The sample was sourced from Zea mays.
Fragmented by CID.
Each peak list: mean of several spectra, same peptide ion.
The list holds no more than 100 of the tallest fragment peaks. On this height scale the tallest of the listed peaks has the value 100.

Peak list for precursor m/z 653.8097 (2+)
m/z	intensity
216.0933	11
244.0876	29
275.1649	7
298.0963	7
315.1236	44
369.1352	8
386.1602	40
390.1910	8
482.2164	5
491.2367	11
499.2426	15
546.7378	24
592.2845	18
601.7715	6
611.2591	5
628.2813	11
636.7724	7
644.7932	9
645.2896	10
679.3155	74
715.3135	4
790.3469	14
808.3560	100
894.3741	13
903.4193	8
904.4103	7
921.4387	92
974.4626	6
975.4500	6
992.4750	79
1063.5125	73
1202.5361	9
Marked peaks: 275.1649 (y3), 390.1910 (y4), 491.2367 (y5), 592.2845 (y6), 679.3155 (y7), 808.3560 (y8), 921.4387 (y9), 992.4750 (y10), 1063.5125 (y11), 244.0876 (b2), 315.1236 (b3), 386.1602 (b4), 499.2426 (b5), 628.2813 (b6), 715.3135 (b7), 790.3469 (y8-18), 903.4193 (y9-18), 904.4103 (y9-17), 974.4626 (y10-18), 975.4500 (y10-17), 298.0963 (b3-17), 369.1352 (b4-17), 482.2164 (b5-17), 611.2591 (b6-17), 216.0933 (a2), 644.7932 (precursor-18(2+)), 645.2896 (precursor-17(2+))
Possible sequences:
- NEAALESTTDAGK (99%)
Formula: C52H87N15O24
Matched intensity: 92%